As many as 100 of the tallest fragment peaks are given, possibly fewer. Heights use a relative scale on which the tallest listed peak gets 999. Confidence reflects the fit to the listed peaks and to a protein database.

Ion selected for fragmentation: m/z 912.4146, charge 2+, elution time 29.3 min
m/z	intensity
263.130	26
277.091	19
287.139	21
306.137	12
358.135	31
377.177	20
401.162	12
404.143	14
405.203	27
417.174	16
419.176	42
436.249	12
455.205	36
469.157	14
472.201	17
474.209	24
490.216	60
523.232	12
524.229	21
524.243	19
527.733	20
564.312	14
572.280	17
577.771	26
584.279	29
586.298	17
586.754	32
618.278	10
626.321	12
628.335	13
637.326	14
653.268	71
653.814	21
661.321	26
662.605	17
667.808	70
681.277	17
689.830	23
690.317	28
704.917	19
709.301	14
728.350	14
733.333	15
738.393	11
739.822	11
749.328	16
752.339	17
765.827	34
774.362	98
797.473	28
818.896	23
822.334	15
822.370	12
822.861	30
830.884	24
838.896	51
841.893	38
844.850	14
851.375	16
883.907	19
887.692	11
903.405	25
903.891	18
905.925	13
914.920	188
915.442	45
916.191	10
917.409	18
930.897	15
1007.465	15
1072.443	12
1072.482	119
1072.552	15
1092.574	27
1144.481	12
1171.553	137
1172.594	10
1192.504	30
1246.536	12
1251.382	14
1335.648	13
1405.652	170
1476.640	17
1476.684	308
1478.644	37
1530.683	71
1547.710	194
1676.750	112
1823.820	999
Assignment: RGDGHADLSYVYAAAEE [secure, 99%]
PTMs: none | Precursor error: +1.3 ppm | Matched intensity: 66%
Explained peaks: 401.162 [y4-H2O] | 419.176 [y4] | 455.205 [b9^2] | 472.201 [y5-H2O] | 490.216 [y5] | 523.232 [b5] | 527.733 [b10-H2O^2] | 577.771 [b11-NH3^2] | 653.268 [y6] | 667.808 [b12^2] | 709.301 [b7] | 752.339 [y7] | 774.362 [b15^2] | 822.370 [b8] | 838.896 [b16^2] | 903.405 [p-H2O^2] | 903.891 [p-NH3^2] | 1072.482 [b10] | 1171.553 [b11] | 1405.652 [b13] | 1476.684 [b14] | 1530.683 [b15-NH3] | 1547.710 [b15] | 1676.750 [b16] | 1823.820 [p]

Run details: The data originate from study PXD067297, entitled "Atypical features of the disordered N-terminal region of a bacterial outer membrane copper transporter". Taxon: Caulobacter vibrioides NA1000. Sample details: strain: NA1000; medium: PYE. The digesting enzyme was trypsin. Measured on timsTOF Pro.